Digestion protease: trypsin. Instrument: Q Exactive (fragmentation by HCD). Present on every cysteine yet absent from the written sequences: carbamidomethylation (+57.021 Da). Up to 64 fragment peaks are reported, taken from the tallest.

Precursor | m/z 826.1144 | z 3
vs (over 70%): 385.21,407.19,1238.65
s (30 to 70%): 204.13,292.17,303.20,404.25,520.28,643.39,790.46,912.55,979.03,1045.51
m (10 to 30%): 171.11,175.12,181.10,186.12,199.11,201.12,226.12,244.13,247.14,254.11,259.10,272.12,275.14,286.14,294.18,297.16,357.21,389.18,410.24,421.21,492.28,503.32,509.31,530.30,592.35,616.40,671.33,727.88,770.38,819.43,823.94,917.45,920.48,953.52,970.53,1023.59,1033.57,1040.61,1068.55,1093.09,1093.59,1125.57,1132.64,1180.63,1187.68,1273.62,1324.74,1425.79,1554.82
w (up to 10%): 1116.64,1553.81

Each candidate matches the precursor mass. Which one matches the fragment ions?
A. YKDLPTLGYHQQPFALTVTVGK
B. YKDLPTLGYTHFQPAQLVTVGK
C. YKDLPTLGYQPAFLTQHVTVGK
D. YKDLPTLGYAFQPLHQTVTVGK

Option B.

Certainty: 99%
Peak identities:
y2-H2O	186.12
y2	204.13
b2-NH3	275.14
b2	292.17
internal QPA	297.16
y3	303.20
internal KDL	357.21
b3-H2O	389.18
y4	404.25
b3	407.19
internal PAQL	410.24
a4	492.28
y5	503.32
internal PAQLV	509.31
b4	520.28
y6	616.40
y9	912.55
y18²⁺	979.03
y10-NH3	1023.59
y10	1040.61
y20²⁺	1093.09
y20²⁺+i	1093.59
y11	1187.68
y12	1324.74
y13	1425.79